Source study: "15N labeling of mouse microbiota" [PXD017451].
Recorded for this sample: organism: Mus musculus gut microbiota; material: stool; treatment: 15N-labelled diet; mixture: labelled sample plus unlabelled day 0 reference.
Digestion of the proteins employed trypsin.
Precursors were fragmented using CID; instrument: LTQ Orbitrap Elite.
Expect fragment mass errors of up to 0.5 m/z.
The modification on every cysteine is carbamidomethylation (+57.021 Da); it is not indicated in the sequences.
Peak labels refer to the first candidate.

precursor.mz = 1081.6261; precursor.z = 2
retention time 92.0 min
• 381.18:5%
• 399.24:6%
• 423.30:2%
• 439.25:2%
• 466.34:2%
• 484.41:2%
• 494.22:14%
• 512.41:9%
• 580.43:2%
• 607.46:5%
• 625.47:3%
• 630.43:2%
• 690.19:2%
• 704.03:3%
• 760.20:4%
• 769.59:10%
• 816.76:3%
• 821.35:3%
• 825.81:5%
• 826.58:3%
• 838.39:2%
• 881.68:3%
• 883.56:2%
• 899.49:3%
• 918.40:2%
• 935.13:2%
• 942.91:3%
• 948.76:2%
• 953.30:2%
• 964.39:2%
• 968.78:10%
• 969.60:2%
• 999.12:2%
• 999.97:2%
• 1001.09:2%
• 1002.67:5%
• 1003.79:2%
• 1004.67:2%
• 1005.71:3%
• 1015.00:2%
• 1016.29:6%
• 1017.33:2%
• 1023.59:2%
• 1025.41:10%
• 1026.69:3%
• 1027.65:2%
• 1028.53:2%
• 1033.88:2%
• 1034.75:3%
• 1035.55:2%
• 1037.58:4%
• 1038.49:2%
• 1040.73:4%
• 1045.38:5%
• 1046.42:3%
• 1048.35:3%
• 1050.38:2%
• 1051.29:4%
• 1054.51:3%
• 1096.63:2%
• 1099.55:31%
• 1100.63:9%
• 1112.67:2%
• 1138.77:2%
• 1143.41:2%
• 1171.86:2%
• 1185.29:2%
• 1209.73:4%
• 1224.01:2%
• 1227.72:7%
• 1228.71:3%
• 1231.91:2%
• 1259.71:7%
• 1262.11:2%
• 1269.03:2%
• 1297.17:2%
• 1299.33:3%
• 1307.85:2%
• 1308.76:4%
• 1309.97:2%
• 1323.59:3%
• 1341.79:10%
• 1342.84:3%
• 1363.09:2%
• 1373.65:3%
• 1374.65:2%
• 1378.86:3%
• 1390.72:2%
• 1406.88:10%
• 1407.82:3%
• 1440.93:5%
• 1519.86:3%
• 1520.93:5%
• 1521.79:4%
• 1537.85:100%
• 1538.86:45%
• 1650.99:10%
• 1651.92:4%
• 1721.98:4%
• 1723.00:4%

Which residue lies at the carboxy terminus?
Leucine or isoleucine (L/I)

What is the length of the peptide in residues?
A total of 19 residues.

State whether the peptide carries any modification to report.
No.

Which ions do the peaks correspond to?
484.41 a5
494.22 b5-H2O
512.41 b5
607.46 b6-H2O
625.47 b6
769.59 y13 2+
968.78 y17 2+
1002.67 y8
1003.79 y8 isotope
1025.41 y18 2+
1099.55 y9
1100.63 y9 isotope
1209.73 y10-H2O
1227.72 y10
1228.71 y10 isotope
1341.79 y11
1342.84 y11 isotope
1440.93 y12
1519.86 y13-H2O
1537.85 y13
1538.86 y13 isotope
1650.99 y14
1651.92 y14 isotope
1721.98 y15
1723.00 y15 isotope

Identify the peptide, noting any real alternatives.
LITLAIPVNKPGRFESFFL, 99%

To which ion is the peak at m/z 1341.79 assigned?
m/z 1341.79, ion y11, the last 11 residues (NKPGRFESFFL), charge 1+.

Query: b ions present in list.
b5 and b6.

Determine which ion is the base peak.
mz=1537.85; ion=y13; description=the last 13 residues (PVNKPGRFESFFL), charge 1+

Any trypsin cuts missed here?
The count is 1, after R13.